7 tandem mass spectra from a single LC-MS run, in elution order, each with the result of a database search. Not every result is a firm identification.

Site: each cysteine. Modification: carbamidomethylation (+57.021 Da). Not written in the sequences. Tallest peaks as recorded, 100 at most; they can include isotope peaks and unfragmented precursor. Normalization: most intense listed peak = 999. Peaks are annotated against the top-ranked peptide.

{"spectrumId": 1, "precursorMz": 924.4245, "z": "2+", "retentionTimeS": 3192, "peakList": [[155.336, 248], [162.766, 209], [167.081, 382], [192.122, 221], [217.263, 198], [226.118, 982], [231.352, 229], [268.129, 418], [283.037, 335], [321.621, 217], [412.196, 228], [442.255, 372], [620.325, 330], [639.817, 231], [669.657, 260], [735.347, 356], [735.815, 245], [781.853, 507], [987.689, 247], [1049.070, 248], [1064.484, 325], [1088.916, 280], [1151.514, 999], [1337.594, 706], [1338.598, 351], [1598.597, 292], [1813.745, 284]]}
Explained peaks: 167.081 [b2-H2O]; 226.118 [internal PQ]; 268.129 [b3-H2O]; 412.196 [internal PQW]; 620.325 [y6]; 735.347 [y7]; 781.853 [y14^2]; 1064.484 [y10]; 1151.514 [y11]; 1337.594 [y12]; 1338.598 [y12+i]
Best match: PSTPQWSSNQDGSLTDK, 0.90
Modified residues: none; Calculated monoisotopic mass: 1846.8333 Da

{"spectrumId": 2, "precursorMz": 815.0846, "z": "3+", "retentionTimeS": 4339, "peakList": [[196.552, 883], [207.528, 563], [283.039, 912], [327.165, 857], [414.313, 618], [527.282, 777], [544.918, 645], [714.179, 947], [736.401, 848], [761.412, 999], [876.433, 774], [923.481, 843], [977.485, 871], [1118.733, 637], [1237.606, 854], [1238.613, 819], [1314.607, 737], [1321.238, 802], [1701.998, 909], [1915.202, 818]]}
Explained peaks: 327.165 [b4]; 527.282 [b6]; 761.412 [y7]; 876.433 [y8]; 923.481 [b10]; 977.485 [y9]; 1237.606 [y11]; 1238.613 [y11+i]
Best match: SPAAVTPTPTPSVPYTN[Deamidated]GTTVQQK, 0.90
Modified residues: deamidation on N17; Calculated monoisotopic mass: 2442.2278 Da

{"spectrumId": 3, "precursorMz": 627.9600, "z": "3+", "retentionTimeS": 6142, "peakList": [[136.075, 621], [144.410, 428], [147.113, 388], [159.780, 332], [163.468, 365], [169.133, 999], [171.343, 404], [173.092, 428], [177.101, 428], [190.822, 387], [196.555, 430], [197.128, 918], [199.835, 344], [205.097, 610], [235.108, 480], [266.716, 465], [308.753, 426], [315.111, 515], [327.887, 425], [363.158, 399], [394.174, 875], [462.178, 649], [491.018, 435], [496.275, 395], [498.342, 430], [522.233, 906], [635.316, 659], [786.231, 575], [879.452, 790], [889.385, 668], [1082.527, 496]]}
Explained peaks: 147.113 [y1]; 315.111 [b3]; 394.174 [y3]; 462.178 [b4]; 522.233 [y4]; 635.316 [y5]; 889.385 [b9]
Best match: PGCFIAGADINMIQSCK, 0.90
Modified residues: only the fixed ones; Calculated monoisotopic mass: 1880.8583 Da

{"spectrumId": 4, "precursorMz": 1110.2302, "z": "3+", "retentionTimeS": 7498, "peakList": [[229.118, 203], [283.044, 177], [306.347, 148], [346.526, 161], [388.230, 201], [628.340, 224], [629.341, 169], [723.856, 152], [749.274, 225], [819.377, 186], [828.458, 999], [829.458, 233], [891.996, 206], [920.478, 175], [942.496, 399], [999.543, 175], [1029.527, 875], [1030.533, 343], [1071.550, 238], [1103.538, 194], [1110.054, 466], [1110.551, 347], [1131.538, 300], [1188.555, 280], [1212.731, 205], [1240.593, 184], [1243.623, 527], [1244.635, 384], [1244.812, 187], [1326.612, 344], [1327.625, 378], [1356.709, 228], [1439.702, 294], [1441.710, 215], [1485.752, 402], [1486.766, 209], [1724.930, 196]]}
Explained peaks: 229.118 [internal ID]; 388.230 [y4]; 828.458 [y8]; 829.458 [y8+i]; 942.496 [y9]; 1029.527 [y10]; 1030.533 [y10+i]; 1103.538 [a10]; 1131.538 [b10]; 1188.555 [b11]; 1243.623 [y12]; 1244.635 [y12+i]; 1356.709 [y13]; 1485.752 [y14]; 1486.766 [y14+i]
Best match: SKPQNLNDAYGPPSNFLEIDVSNPETIGVGR, 0.90
Modified residues: none; Calculated monoisotopic mass: 3327.6371 Da

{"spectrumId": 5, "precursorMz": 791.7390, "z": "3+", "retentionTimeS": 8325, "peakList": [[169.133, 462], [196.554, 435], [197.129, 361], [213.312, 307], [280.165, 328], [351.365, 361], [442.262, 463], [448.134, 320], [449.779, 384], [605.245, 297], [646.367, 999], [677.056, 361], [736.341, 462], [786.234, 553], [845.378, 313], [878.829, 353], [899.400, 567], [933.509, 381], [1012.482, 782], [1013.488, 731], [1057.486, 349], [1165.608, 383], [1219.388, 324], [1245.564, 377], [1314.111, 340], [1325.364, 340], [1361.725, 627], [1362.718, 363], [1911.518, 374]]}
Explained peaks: 605.245 [b6-H2O]; 646.367 [y5]; 736.341 [b7]; 899.400 [b8]; 933.509 [y8]; 1012.482 [b9]; 1013.488 [b9+i]; 1165.608 [y10]; 1361.725 [y12]; 1362.718 [y12+i]
Best match: HN[Deamidated]GAQNLYIPVTMSSIPVFQR, 0.75; or HNGAQN[Deamidated]LYIPVTMSSIPVFQR, 0.10
The peaks do not settle the modification site.

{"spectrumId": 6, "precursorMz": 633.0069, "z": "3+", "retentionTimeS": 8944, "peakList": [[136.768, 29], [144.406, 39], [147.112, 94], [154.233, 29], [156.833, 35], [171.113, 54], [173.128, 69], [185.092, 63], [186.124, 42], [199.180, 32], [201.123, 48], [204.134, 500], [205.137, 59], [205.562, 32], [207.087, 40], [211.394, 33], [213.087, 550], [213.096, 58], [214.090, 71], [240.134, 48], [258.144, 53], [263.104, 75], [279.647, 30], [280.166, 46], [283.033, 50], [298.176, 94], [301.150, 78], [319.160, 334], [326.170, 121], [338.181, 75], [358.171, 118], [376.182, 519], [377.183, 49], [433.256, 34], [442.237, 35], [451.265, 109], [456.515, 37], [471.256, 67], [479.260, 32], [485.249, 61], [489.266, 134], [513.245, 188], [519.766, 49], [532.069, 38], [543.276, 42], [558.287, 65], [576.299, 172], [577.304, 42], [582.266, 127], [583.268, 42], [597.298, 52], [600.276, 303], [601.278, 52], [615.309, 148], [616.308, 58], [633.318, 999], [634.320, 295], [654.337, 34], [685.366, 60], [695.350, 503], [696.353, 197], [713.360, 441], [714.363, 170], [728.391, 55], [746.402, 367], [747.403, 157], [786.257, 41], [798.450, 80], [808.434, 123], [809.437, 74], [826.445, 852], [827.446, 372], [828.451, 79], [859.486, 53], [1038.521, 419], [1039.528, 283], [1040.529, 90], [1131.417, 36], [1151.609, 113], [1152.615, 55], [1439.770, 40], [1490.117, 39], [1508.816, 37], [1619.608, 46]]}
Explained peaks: 147.112 [y1]; 171.113 [internal LG]; 173.128 [internal SL-CO]; 185.092 [internal PD-CO]; 186.124 [y2-H2O]; 201.123 [internal SL]; 204.134 [y2]; 205.137 [y2+i]; 213.087 [internal PD]; 214.090 [internal PD+i]; 240.134 [internal LGS-H2O]; 258.144 [internal LGS]; 263.104 [b2]; 279.647 [y6-H2O^2]; 301.150 [y3-H2O]; 319.160 [y3]; 326.170 [internal LPD]; 338.181 [internal IHS]; 358.171 [b3-H2O]; 376.182 [b3]; 377.183 [b3+i]; 451.265 [internal IHSL]; 485.249 [a4]; 489.266 [y5]; 513.245 [b4]; 519.766 [b9^2]; 558.287 [y6-H2O]; 576.299 [y6]; 577.304 [y6+i]; 582.266 [b5-H2O]; 583.268 [b5-H2O+i]; 600.276 [b5]; 601.278 [b5+i]; 615.309 [y7-H2O]; 616.308 [y7-H2O+i]; 685.366 [a6]; 695.350 [b6-H2O]; 696.353 [b6-H2O+i]; 713.360 [b6]; 714.363 [b6+i]; 728.391 [y8-H2O]; 746.402 [y8]; 747.403 [y8+i]; 798.450 [a7]; 808.434 [b7-H2O]; 809.437 [b7-H2O+i]; 826.445 [b7]; 827.446 [b7+i]; 828.451 [b7+2i]; 859.486 [y9]; 1038.521 [b9]; 1039.528 [b9+i]; 1040.529 [b9+2i]; 1151.609 [b10]; 1152.615 [b10+i]
Best match: DFIHSLLPDILGSIGN[Deamidated]GK, 0.99
Modified residues: deamidation on N16; Calculated monoisotopic mass: 1895.9993 Da

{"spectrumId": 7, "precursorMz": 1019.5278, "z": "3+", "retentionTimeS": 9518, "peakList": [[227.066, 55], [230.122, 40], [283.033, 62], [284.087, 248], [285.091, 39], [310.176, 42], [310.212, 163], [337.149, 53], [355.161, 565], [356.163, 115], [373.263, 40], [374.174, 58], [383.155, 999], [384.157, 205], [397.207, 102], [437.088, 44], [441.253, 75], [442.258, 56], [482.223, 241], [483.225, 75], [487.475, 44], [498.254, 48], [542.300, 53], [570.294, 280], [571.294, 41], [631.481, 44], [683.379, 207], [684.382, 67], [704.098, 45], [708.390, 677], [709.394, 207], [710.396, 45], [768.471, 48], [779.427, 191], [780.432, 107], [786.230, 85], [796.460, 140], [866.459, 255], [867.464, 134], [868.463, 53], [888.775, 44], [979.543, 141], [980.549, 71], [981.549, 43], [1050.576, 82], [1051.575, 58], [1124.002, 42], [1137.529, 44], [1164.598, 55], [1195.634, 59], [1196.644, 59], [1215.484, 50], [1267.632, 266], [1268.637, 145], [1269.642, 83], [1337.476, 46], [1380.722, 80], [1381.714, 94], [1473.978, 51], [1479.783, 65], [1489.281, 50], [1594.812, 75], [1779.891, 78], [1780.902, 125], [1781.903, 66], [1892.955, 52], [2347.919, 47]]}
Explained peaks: 227.066 [b2]; 284.087 [b3]; 285.091 [b3+i]; 310.176 [y2]; 310.212 [internal PVI]; 355.161 [a4]; 356.163 [internal IME-H2O]; 374.174 [internal IME]; 383.155 [b4]; 384.157 [b4+i]; 397.207 [y3]; 441.253 [internal PVIM]; 482.223 [b5]; 483.225 [b5+i]; 498.254 [y4]; 570.294 [internal PVIME]; 571.294 [internal PVIME+i]; 683.379 [internal PVIMEI]; 684.382 [internal PVIMEI+i]; 708.390 [y6]; 709.394 [y6+i]; 710.396 [y6+2i]; 779.427 [y7]; 780.432 [y7+i]; 866.459 [y8]; 867.464 [y8+i]; 868.463 [y8+2i]; 979.543 [y9]; 980.549 [y9+i]; 981.549 [y9+2i]; 1050.576 [y10]; 1051.575 [y10+i]; 1164.598 [b11]; 1267.632 [y12]; 1268.637 [y12+i]; 1269.642 [y12+2i]; 1380.722 [y13]; 1381.714 [y13+i]; 1479.783 [y14]; 1594.812 [y15]; 1779.891 [y17]; 1780.902 [y17+i]; 1781.903 [y17+2i]
Best match: EN[Ammonia-loss]GVVPVIMEILGQDVLGCALSAPLTSYK, 0.70

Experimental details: Derived from Sparus aurata. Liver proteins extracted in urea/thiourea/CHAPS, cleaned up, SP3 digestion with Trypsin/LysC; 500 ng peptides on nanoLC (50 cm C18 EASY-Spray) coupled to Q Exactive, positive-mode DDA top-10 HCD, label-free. Experimental condition: material: liver; trial: net handling; time: 45 days. Protein cleavage by trypsin. The instrument used was Q Exactive.